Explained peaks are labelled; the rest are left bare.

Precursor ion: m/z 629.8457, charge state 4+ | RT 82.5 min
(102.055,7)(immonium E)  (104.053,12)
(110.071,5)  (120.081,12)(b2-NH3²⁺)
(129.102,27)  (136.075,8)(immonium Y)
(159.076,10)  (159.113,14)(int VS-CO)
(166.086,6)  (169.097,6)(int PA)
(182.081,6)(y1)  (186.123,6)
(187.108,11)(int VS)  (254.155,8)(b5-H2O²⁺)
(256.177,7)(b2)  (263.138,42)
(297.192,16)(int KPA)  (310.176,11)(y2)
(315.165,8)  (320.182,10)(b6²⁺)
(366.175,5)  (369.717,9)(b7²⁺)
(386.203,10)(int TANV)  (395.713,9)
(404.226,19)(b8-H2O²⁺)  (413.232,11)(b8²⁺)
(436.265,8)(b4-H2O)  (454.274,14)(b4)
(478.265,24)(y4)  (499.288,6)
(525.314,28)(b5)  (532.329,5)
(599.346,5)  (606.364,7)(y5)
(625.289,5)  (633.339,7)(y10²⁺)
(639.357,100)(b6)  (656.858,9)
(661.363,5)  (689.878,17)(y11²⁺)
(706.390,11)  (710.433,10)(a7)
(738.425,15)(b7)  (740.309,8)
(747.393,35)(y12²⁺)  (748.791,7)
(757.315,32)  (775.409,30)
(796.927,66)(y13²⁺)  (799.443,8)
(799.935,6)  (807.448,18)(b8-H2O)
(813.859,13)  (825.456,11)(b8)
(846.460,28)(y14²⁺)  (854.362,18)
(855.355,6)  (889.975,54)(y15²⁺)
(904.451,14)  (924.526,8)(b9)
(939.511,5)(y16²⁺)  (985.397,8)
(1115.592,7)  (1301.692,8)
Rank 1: RVPTANVSVVDLTC(+57.02)RLEKPAKY [0.99]
Mass error: -1.7 ppm
Share of listed intensity explained: 65%
Backbone bonds with an ion: 14 of 21
Species: Homo sapiens
Apparently also in the isolation window: DATSHIDNMENERIPF [z=3] - 166.086 = y1; 263.138 = y2; 625.289 = b6; 661.363 = y5; 775.409 = y6; 854.362 = b8; 904.451 = y7; 985.397 = b9

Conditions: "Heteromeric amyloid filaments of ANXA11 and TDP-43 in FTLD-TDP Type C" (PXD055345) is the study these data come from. This one is from Homo sapiens. Sample conditions: material: prefrontal cortex, sarkosyl-insoluble filament extract; clinical group: FTLD-TDP type C; extract: sarkosyl-insoluble, chymotrypsin digest; fraction: 2. The digesting enzyme was chymotrypsin. Spectra from Q Exactive Plus, fragmentation method HCD.